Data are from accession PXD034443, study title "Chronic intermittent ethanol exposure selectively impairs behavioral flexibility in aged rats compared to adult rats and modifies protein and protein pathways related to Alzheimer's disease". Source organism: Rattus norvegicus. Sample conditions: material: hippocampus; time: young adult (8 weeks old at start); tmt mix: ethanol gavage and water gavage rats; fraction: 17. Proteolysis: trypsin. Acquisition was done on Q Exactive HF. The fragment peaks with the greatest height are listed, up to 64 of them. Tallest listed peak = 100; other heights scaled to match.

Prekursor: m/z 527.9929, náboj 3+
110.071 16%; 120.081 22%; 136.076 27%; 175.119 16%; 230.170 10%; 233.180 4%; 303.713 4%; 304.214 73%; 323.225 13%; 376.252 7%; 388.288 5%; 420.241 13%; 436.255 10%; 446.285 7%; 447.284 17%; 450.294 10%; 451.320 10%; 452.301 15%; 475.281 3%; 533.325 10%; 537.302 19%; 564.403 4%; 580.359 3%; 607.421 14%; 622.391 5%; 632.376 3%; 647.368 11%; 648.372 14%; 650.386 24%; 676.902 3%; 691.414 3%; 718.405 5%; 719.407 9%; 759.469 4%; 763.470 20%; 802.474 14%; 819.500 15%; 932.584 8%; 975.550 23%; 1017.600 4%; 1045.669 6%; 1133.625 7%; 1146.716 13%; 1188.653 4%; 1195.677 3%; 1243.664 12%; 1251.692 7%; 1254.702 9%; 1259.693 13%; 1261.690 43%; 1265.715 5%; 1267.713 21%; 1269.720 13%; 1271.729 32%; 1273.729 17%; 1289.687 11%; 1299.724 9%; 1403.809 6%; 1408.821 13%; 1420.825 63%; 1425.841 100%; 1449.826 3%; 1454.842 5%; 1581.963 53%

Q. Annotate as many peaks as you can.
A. 175.119 y1, 304.214 y2^2, 436.255 b1, 537.302 b2, 607.421 y2, 622.391 a3, 632.376 b3-H2O, 650.386 b3, 763.470 b4, 802.474 y4-NH3, 819.500 y4, 932.584 y5, 975.550 b6, 1045.669 y6, 1146.716 y7, 1581.963 parent

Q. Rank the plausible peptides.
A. [+304.2071]-MTILPDK[+304.2071]R
How sure: 0.99
Alternative assignments: none found

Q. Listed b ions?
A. b1, b2, b3, b4 and b6.